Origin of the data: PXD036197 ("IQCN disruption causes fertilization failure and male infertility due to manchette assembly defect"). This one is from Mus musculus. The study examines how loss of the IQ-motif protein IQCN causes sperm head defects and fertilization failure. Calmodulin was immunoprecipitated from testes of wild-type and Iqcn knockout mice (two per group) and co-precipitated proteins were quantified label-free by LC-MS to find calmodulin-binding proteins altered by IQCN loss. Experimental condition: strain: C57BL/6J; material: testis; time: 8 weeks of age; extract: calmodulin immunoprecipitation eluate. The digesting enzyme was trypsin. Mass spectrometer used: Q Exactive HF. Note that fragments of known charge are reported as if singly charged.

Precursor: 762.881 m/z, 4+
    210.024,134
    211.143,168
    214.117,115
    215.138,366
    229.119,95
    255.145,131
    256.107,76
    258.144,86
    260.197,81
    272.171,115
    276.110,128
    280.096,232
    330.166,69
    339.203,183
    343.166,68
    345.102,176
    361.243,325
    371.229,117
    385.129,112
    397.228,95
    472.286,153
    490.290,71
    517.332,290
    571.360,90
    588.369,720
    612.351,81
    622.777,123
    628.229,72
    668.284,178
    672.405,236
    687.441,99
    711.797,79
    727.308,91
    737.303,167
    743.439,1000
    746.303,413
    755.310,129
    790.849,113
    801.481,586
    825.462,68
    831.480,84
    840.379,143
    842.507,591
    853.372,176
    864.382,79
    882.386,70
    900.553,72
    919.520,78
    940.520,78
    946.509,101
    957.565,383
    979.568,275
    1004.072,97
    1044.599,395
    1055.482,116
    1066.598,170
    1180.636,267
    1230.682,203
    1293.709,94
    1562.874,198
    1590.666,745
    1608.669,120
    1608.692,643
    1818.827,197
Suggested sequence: SC[Carbamidomethyl]HGWVLGEHGDSSVPIWSGVNVAGVTLK
Est. probability: 99%
Modified residues: carbamidomethylation on C2
Monoisotopic mass: 3047.4923 Da
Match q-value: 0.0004
From protein: L-lactate dehydrogenase C chain (Ldhc, P00342)
Organism: Mus musculus
Precursor neutral mass: 3047.495 Da
Fragment matches:
    210.024,134 (none)
    211.143,168 (PI internal)
    214.117,115 (VN internal)
    215.138,366 (TL internal)
    229.119,95 (none)
    255.145,131 (none)
    256.107,76 (none)
    258.144,86 (GVT internal)
    260.197,81 (y2)
    272.171,115 (none)
    276.110,128 (none)
    280.096,232 (none)
    330.166,69 (none)
    339.203,183 (none)
    343.166,68 (none)
    345.102,176 (none)
    361.243,325 (y3)
    371.229,117 (GVTL internal)
    385.129,112 (b3)
    397.228,95 (none)
    472.286,153 (none)
    490.290,71 (none)
    517.332,290 (y5)
    571.360,90 (none)
    588.369,720 (y6)
    612.351,81 (none)
    622.777,123 (none)
    628.229,72 (b5)
    668.284,178 (b12 2+)
    672.405,236 (none)
    687.441,99 (y7)
    711.797,79 (b13 2+)
    727.308,91 (b6)
    737.303,167 (none)
    743.439,1000 (none)
    746.303,413 (b14-H2O 2+)
    755.310,129 (b14 2+)
    790.849,113 (none)
    801.481,586 (y8)
    825.462,68 (none)
    831.480,84 (none)
    840.379,143 (b7)
    842.507,591 (none)
    853.372,176 (b16 2+)
    864.382,79 (none)
    882.386,70 (none)
    900.553,72 (y9)
    919.520,78 (none)
    940.520,78 (none)
    946.509,101 (none)
    957.565,383 (y10)
    979.568,275 (none)
    1004.072,97 (none)
    1044.599,395 (y11)
    1055.482,116 (none)
    1066.598,170 (none)
    1180.636,267 (none)
    1230.682,203 (y12)
    1293.709,94 (none)
    1562.874,198 (none)
    1590.666,745 (b15-H2O)
    1608.669,120 (none)
    1608.692,643 (b15)
    1818.827,197 (b17)